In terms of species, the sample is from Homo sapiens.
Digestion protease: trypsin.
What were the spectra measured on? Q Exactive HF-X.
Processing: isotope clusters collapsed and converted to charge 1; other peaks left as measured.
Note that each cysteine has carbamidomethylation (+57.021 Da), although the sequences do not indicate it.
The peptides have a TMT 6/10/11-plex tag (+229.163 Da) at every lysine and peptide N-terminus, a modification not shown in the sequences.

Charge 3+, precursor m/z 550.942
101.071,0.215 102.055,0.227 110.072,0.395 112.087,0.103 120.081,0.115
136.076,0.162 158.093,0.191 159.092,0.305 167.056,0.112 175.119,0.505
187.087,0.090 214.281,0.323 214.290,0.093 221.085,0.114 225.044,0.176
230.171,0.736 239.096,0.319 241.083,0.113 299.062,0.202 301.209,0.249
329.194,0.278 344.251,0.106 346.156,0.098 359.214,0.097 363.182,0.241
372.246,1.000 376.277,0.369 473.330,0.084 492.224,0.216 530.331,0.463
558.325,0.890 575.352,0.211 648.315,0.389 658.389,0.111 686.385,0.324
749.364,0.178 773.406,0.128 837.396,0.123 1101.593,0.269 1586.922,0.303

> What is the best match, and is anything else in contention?
- AAWQESTGVEMGR (secure, 99%)

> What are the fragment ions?
101.071 [imm(Q)]; 102.055 [imm(E)]; 112.087 [imm(R-NH3)]; 158.093 [y1-NH3]; 159.092 [imm(W)]; 175.119 [y1]; 230.171 [tag ion]; 301.209 [b1]; 344.251 [a2]; 346.156 [y3-NH3]; 363.182 [y3]; 372.246 [b2]; 492.224 [y4]; 530.331 [a3]; 558.325 [b3]; 648.315 [y6]; 658.389 [a4]; 686.385 [b4]; 749.364 [y7]

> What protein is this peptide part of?
Insulin receptor substrate 1 (IRS1, P35568), residues 952 to 964.